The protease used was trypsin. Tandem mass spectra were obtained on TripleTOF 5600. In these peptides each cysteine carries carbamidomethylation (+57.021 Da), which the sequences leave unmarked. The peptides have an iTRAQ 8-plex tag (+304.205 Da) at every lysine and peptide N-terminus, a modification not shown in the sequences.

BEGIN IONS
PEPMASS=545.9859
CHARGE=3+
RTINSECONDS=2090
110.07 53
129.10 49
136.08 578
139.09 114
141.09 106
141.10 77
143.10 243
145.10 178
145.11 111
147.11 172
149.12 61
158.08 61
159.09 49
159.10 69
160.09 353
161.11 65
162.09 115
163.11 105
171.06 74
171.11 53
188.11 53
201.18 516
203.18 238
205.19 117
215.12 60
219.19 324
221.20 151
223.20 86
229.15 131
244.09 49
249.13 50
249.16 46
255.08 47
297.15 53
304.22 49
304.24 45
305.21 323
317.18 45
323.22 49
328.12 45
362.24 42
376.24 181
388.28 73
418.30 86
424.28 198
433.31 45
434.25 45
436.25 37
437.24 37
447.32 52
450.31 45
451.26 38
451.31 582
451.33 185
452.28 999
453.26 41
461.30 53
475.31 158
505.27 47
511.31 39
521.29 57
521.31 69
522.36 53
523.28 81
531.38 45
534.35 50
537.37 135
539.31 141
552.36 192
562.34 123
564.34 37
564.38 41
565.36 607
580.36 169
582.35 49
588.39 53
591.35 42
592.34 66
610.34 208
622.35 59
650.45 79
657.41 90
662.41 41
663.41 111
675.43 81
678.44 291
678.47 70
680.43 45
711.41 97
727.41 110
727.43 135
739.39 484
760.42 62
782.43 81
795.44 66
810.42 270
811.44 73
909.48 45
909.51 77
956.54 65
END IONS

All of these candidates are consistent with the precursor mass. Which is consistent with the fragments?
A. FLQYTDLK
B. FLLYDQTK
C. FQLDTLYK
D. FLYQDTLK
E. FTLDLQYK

FLLYDQTK (B). Counting the matched b and y ions gives 3 for A, 8 for B, 3 for C, 3 for D and 2 for E.

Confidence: secure
Fragment annotation:
| m/z | ion |
|---|---|
| 136.08 | imm Y |
| 305.21 | whole tag |
| 424.28 | a1 |
| 433.31 | y1-H2O |
| 451.31 | y1 |
| 452.28 | b1 |
| 534.35 | y2-H2O |
| 537.37 | a2 |
| 552.36 | y2 |
| 565.36 | b2 |
| 650.45 | a3 |
| 662.41 | y3-H2O |
| 663.41 | y3-NH3 |
| 678.44 | b3 |
| 680.43 | y3 |
| 795.44 | y4 |
| 956.54 | b5 |